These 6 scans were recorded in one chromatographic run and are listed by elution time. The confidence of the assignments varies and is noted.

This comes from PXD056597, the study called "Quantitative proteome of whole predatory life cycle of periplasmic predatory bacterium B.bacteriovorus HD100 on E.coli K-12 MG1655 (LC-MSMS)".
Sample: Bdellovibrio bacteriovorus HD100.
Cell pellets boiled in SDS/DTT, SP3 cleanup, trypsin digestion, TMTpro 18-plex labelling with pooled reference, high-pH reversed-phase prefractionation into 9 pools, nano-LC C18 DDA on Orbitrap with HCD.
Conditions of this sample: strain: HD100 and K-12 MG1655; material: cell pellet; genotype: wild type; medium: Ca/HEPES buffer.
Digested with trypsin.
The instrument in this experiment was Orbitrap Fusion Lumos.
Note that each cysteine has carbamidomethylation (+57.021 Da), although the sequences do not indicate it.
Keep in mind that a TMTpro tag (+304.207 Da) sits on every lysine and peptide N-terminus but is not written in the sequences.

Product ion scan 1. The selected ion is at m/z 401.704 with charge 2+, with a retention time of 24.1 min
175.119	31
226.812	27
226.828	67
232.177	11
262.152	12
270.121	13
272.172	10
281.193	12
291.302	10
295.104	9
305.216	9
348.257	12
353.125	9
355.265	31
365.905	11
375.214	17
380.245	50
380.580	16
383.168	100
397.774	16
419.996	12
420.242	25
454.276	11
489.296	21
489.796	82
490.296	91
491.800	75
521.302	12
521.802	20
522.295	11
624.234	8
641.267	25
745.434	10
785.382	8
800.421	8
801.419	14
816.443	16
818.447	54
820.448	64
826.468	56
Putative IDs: not identified

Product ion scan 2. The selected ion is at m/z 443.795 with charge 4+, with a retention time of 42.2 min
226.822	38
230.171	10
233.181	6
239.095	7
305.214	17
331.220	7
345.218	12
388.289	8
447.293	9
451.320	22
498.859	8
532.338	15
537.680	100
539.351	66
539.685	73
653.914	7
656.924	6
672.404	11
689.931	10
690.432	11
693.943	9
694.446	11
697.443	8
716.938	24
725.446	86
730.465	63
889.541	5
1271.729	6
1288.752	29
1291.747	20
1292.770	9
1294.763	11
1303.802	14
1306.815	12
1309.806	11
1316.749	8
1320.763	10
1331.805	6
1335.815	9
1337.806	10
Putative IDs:
1. RVESLKK (toss-up)
2. RVESIKK (long shot)
I/L variants: identical fragment masses.
Assigned peaks, taking the likeliest candidate: 305.21 [cleaved tag], 345.22 [b3++], 451.32 [y1], 498.86 [y3++], 672.40 [b3-NH3], 889.54 [b5]

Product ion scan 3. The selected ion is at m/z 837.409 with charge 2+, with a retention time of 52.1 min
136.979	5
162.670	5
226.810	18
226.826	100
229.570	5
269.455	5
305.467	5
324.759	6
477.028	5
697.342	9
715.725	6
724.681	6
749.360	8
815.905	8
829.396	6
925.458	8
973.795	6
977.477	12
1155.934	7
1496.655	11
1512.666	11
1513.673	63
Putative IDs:
1. YNDVEVNEMTR (toss-up)
Assigned peaks: 697.34 [b3], 749.36 [y6], 925.46 [b5], 977.48 [y8]

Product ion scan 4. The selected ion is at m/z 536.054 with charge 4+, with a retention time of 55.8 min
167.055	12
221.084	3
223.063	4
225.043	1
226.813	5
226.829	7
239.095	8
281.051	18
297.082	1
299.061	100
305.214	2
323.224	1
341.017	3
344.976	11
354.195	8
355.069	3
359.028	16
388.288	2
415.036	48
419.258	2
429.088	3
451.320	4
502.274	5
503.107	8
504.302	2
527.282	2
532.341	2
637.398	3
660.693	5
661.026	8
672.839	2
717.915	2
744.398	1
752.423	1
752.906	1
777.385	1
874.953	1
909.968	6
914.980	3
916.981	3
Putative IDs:
1. RMDSYKDWK (toss-up)
Assigned peaks: 305.21 [cleaved tag], 354.20 [b3++], 451.32 [y1], 502.27 [b7+++], 637.40 [y2], 717.92 [y6++], 744.40 [b7-NH3++], 752.42 [y3], 752.91 [b7++], 777.39 [b4-NH3]

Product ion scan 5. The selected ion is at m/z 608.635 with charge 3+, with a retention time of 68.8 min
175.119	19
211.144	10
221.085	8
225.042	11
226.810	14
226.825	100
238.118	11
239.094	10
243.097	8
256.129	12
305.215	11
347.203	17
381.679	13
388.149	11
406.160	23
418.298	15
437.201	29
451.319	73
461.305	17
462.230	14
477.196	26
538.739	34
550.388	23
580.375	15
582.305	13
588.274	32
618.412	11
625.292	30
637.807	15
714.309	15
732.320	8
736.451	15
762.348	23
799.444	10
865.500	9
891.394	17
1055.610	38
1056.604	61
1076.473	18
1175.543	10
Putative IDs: no confident match

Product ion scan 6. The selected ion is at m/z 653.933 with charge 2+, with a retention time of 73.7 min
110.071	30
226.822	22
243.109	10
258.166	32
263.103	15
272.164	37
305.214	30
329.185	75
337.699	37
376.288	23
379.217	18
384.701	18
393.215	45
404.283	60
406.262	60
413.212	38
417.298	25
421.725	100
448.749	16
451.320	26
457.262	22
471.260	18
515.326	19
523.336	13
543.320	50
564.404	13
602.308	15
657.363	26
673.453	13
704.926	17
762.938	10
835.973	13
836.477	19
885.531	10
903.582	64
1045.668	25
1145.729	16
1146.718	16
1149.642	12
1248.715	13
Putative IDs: none found